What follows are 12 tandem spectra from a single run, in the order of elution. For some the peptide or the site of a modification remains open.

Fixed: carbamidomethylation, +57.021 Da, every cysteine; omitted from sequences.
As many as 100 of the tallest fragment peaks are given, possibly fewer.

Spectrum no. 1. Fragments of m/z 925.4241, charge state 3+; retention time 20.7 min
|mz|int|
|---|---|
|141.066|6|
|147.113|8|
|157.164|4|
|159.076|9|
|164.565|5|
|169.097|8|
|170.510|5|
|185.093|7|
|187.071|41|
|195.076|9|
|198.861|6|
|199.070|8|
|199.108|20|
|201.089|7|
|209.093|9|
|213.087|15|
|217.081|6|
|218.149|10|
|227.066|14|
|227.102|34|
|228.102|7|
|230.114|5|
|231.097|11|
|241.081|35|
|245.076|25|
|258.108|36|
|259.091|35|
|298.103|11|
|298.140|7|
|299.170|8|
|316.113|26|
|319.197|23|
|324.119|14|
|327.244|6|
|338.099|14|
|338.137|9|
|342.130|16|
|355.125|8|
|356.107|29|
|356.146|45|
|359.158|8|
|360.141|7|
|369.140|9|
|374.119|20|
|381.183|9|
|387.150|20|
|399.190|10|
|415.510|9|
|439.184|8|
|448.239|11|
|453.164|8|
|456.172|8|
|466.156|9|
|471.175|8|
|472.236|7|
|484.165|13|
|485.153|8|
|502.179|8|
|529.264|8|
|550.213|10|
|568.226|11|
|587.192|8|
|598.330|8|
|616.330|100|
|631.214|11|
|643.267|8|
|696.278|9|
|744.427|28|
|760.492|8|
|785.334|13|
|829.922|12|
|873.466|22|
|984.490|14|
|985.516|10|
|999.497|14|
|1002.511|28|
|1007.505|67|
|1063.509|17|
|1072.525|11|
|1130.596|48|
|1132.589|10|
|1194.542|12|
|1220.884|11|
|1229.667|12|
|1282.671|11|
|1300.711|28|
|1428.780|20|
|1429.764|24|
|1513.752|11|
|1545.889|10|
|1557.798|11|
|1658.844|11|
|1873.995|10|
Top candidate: AGEEDEEPEETEGAAVKEEKPAETAK picked at isotope +1 [very high, 99%]
Peak identities:
616.330  y6
1007.505  y19++
1130.596  y10
356.146  int EEP
187.071  int GE
258.108  b3
259.091  int EE
241.081  int EE-H2O
227.102  int EP
356.107  int EED-H2O
1002.511  y9
1300.711  y12
744.427  y7
316.113  int GEE
245.076  int ED
319.197  y3
873.466  y8
374.119  int EED
1428.780  y14
387.150  b4
199.108  int EP-CO
1063.509  y20-NH3++
342.130  int EET-H2O
213.087  int ET-H2O
984.490  y9-H2O
227.066  int ED-H2O
484.165  b5-H2O
1229.667  y11
829.922  y16++
1557.798  y15
298.103  int GEE-H2O
231.097  int ET
1658.844  y16
631.214  b6
448.239  y4
399.190  int PAET
218.149  y2
338.137  int EEP-H2O
209.093  int EP-H2O
159.076  int GE-CO
369.140  b4-H2O
169.097  int PA
598.330  y6-H2O
359.158  a4
502.179  b5
471.175  int DEEP
299.170  int GAAV
147.113  y1
201.089  int AE
298.140  int PAE
360.141  int EET
217.081  int ED-CO
230.114  a3

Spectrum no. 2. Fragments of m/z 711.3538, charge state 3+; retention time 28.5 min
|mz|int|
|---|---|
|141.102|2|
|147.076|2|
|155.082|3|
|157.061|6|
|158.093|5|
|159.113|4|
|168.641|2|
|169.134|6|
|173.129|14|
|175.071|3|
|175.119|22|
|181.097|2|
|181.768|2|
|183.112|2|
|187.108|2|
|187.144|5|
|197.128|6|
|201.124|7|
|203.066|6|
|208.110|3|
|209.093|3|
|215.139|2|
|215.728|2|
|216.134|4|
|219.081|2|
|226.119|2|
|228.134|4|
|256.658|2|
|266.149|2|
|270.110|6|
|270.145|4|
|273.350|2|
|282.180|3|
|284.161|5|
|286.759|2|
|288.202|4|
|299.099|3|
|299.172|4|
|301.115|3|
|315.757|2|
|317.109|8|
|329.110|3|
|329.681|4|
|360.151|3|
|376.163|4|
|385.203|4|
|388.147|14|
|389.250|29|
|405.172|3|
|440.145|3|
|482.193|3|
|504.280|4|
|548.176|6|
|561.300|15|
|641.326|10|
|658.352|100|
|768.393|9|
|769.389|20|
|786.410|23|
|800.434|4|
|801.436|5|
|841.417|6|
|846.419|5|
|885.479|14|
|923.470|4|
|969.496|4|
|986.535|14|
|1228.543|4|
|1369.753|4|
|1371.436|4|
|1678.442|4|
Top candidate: SDNACSKPVSVTVQPGDTLR picked at isotope +1 [very high, 99%]
Peak identities:
658.352  y6
389.250  y3
786.410  y7
175.119  y1
769.389  y7-NH3
561.300  y5
986.535  y9
885.479  y8
173.129  int VT-CO
388.147  b4
641.326  y6-NH3
768.393  y7-H2O
317.109  b3
201.124  int VT
203.066  b2
270.110  int PGD
169.134  int PV-CO
548.176  b5
197.128  int PV
158.093  y1-NH3
187.144  int TL-CO
284.161  int PVS
159.113  int VS-CO
504.280  y4
288.202  y2
329.681  y6++
376.163  int CSK
228.134  int VQ
969.496  y9-NH3
216.134  int SK
175.071  a2
299.099  b3-H2O
301.115  int DNA
360.151  a4
155.082  int PG
215.139  int TL
187.108  int VS
266.149  int PVS-H2O
226.119  int QP
183.112  int VT-H2O

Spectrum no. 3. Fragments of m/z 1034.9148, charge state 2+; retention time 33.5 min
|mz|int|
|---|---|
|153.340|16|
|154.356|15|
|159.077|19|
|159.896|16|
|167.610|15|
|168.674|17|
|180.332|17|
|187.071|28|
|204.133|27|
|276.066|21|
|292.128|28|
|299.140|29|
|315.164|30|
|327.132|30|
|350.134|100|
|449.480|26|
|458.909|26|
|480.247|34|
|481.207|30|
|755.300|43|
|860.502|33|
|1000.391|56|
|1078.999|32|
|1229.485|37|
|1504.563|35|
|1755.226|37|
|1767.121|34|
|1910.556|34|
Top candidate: DAYYQAQGGDSSACDFEGK [high, 90%]
Peak identities:
350.134  b3
1000.391  y9
755.300  y6
1229.485  y12
480.247  y4
315.164  y3-H2O
327.132  int YY
299.140  int YY-CO
292.128  int YQ
187.071  b2
204.133  y2
276.066  int CD
159.077  a2

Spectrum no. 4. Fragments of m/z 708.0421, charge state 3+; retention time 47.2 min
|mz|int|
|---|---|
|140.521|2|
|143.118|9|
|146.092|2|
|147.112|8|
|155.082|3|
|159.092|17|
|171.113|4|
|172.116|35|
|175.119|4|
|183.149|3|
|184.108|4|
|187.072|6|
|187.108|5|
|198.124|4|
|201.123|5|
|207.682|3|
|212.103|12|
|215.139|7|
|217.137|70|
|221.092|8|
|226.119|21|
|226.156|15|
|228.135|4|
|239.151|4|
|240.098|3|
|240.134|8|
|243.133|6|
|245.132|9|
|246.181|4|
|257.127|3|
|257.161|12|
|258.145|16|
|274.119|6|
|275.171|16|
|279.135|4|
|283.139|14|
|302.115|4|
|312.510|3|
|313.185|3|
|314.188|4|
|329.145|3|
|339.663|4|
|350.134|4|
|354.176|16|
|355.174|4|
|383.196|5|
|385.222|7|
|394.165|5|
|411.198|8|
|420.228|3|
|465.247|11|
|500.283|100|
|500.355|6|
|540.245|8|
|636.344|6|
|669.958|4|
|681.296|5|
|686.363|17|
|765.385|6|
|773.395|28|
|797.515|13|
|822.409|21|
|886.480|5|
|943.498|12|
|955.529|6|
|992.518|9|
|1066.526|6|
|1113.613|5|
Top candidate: MIPKPNAQEGLGISWPQQK [very high, 99%]
Peak identities:
500.283  y4
217.137  a2
773.395  y6
226.119  int PQ
159.092  W immonium
686.363  y5
354.176  int PQQ
275.171  y2
258.145  y2-NH3
226.156  int PK
283.139  int PNA
212.103  int PN
257.161  y2-H2O
943.498  y8
143.118  int GL-CO
245.132  b2
411.198  int PNAQ
540.245  int PNAQE
147.112  y1
385.222  y3-H2O
636.344  int PKPNAQ
274.119  int SW
187.072  int EG
1066.526  b10
1113.613  y10
201.123  int IS
886.480  y7
228.135  int GLG
184.108  int PN-CO
314.188  a3
198.124  int PQ-CO
171.113  int GL
257.127  int QQ
329.145  int AQE

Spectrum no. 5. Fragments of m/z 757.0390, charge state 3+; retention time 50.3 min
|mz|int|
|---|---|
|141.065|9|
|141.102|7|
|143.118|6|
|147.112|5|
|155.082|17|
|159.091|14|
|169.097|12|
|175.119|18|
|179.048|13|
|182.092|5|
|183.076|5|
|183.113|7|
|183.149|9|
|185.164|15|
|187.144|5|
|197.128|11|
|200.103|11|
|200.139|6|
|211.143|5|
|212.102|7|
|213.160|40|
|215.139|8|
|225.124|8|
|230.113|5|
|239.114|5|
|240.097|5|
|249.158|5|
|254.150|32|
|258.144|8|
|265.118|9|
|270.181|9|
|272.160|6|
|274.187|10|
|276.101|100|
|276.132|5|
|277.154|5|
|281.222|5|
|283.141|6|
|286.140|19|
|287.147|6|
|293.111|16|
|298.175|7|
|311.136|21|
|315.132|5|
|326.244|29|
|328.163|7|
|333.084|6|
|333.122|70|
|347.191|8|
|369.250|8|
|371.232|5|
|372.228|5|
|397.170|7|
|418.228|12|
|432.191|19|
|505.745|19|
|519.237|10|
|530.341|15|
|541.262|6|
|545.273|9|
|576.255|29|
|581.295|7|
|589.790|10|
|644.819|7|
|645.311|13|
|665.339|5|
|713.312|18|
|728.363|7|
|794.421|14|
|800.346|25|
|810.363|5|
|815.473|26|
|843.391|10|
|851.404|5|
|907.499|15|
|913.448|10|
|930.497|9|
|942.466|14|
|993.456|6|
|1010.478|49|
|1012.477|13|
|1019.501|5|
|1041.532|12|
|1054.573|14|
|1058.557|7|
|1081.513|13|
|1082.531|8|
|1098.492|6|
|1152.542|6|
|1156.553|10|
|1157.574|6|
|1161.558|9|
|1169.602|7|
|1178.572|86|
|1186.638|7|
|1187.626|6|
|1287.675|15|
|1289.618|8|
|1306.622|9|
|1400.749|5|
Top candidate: GTLYELDGLQPAPISHGPCSR picked at isotope +1 [very high, 98%]
Peak identities:
1178.572  y11
1010.478  y9
254.150  b3-H2O
576.255  y5
800.346  y7
505.745  y9++
286.140  int LDG
175.119  y1
713.312  y6
1081.513  y10
645.311  y12-NH3++
519.237  y4
589.790  y11++
141.065  b2-H2O
1161.558  y11-NH3
1306.622  y12
1289.618  y12-NH3
644.819  y12-H2O++
298.175  int PIS
993.456  y9-NH3
272.160  b3
541.262  y10++

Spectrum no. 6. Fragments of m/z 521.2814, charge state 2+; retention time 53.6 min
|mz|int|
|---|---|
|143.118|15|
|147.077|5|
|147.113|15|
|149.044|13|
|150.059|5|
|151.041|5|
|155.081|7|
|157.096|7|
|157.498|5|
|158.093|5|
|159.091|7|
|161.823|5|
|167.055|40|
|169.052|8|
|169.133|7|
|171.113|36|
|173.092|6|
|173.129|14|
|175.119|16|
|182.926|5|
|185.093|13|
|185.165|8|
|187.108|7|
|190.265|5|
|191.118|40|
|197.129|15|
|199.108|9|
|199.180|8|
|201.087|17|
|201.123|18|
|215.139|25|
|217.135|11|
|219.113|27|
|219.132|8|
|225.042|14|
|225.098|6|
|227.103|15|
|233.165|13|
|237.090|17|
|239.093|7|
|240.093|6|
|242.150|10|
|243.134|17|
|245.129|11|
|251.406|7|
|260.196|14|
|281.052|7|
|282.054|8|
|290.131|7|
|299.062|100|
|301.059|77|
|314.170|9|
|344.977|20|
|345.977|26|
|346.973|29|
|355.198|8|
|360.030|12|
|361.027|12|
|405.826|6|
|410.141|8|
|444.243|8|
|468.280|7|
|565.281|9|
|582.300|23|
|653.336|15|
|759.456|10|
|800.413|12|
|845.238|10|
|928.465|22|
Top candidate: LGAFAPFYR [very high, 99%]
Peak identities:
171.113  b2
582.300  y4
928.465  y8
175.119  y1
143.118  a2
653.336  y5
800.413  y6
242.150  b3
565.281  y4-NH3
158.093  y1-NH3

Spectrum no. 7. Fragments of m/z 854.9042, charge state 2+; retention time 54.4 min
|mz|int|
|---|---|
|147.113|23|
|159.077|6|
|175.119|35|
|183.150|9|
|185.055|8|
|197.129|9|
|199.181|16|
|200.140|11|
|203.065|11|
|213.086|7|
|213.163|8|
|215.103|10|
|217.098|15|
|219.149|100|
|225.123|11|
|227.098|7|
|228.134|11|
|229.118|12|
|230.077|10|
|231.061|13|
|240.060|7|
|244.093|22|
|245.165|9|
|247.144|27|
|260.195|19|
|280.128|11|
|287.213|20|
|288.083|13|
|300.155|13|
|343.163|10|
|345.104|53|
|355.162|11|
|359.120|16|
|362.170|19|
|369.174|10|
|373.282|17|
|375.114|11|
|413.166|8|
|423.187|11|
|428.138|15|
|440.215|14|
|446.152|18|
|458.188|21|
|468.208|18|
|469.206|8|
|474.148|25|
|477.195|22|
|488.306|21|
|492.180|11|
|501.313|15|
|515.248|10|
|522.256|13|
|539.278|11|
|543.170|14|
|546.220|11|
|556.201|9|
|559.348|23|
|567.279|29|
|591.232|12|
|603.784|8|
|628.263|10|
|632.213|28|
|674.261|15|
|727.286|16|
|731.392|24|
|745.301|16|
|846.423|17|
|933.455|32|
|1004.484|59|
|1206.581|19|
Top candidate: FVDDNIASDGDADLLK picked at isotope +1 [high, 85%]; else none of these [very low, 15%]
Peak identities:
219.149  a2
1004.484  y10
345.104  int DDN
933.455  y9
247.144  b2
731.392  y7
559.348  y5
147.113  y1
477.195  b4
244.093  int GDA
458.188  int DDNI
488.306  y4
260.195  y2
362.170  b3
846.423  y8
373.282  y3
359.120  int DGDA
300.155  int ADL
288.083  int DGD
591.232  b5
375.114  int SDGD
343.163  int DNI

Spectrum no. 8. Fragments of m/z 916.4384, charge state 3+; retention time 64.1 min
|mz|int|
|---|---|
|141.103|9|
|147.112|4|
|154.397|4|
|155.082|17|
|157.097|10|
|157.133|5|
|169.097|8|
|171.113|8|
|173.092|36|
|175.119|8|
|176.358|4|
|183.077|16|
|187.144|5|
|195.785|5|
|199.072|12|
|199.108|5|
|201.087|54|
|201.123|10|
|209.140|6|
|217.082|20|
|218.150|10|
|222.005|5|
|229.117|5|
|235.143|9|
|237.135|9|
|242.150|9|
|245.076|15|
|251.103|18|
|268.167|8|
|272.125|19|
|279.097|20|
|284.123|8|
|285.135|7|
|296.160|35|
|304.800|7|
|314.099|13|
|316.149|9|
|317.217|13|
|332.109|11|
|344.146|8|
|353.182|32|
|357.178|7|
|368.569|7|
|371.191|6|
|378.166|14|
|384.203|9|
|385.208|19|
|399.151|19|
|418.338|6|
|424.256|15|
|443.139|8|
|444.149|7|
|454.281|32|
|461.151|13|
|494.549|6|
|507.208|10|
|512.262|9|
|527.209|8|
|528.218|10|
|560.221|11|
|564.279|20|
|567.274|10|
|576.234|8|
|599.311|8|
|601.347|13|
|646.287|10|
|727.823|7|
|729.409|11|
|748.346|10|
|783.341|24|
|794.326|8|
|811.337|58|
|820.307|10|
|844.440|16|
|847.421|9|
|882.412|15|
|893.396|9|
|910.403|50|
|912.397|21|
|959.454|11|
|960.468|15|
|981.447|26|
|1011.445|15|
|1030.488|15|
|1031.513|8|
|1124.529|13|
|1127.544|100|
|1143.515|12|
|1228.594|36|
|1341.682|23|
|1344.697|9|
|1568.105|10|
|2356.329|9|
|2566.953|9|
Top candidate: EALGVDYVDESEVLTPADDQFHVAK [very high, 99%]
Peak identities:
1127.544  y10
201.087  b2
173.092  a2
1228.594  y11
296.160  b3-H2O
454.281  y4
353.182  b4-H2O
1341.682  y12
564.279  y10++
272.125  int GVD
385.208  int LGVD
399.151  int PADD
183.077  b2-H2O
844.440  y7
1030.488  y9
378.166  int VDY
314.099  int DES-H2O
601.347  y5
461.151  int DESE
317.217  y3
332.109  int DES
959.454  y8
729.409  y6
201.123  y2-NH3
218.150  y2
507.208  int YVDE
567.274  b6-H2O
748.346  b7
528.218  int DQFH
847.421  b8
512.262  int QFHV
316.149  int SEV
242.150  int ALG
384.203  int FHV
527.209  int PADDQ
284.123  int PAD
344.146  int VDE
371.191  b4
147.112  y1

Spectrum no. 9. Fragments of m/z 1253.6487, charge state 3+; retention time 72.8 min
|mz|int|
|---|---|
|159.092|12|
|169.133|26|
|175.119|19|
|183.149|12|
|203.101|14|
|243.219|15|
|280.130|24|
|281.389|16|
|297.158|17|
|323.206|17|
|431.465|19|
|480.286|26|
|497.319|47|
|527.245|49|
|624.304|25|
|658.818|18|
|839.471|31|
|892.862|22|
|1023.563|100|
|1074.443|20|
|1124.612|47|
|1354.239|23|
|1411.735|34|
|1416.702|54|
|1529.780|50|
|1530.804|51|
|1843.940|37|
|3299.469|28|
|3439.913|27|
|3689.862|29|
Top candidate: QAPLPVSDQPPAWSAQAAVSNILYETPSPSSAPPKR picked at isotope +1 [high, 90%]
Peak identities:
1023.563  y10
1416.702  y13
1529.780  y14
527.245  int PVSDQ
1124.612  y11
497.319  y4
1843.940  y17
1411.735  y27++
839.471  y8
480.286  y4-NH3
624.304  int PVSDQP
280.130  b3-NH3
175.119  y1
297.158  b3
323.206  int PPK
159.092  W immonium

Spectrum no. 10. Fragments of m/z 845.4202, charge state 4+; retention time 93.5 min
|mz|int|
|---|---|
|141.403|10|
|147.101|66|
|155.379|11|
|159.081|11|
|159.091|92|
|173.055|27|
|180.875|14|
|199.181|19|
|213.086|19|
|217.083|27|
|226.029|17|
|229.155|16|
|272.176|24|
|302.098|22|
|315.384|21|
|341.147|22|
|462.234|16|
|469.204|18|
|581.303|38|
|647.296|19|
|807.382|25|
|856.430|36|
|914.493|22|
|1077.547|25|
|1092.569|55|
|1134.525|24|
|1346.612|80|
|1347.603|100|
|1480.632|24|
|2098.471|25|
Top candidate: DGEWISEIIDDKLYLIKPDYDQFYVGSR picked at isotope +1 [low, 60%]; else none of these [low, 40%]
Peak identities:
159.091  W immonium
581.303  y5
856.430  y7
173.055  b2
1134.525  y9
302.098  b3

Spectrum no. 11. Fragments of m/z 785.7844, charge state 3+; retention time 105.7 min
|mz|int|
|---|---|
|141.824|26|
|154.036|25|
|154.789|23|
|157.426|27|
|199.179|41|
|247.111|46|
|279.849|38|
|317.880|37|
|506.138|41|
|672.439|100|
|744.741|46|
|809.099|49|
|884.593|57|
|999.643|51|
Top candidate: ILSAGLLSDQENLDVITGLLLR picked at isotope +2 [low, 60%]; else none of these [low, 40%]
Peak identities:
672.439  y6
884.593  y8
199.179  a2

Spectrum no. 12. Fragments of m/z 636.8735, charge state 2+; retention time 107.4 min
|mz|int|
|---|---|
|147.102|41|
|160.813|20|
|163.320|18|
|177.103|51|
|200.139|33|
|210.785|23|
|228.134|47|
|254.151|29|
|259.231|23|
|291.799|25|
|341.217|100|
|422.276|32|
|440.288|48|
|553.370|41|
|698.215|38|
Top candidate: QVIVIPVGMGFL [high, 85%]; else none of these [very low, 15%]
Peak identities:
341.217  b3
440.288  b4
228.134  b2
553.370  b5
200.139  a2
422.276  b4-H2O
254.151  int PVG

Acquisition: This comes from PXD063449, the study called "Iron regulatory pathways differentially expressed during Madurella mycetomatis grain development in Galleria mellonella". The sample analysed here came from Madurella mycetomatis. The sample: strain: MM55; material: mycelia; treatment: iron limitation; time: 7 days; medium: iron-deplete yeast nitrogen base with glucose and glutamine, pH 6.5; extract: SDS lysate, FASP tryptic digest. Peptides were produced with trypsin as the protease. Acquired on Q Exactive with HCD.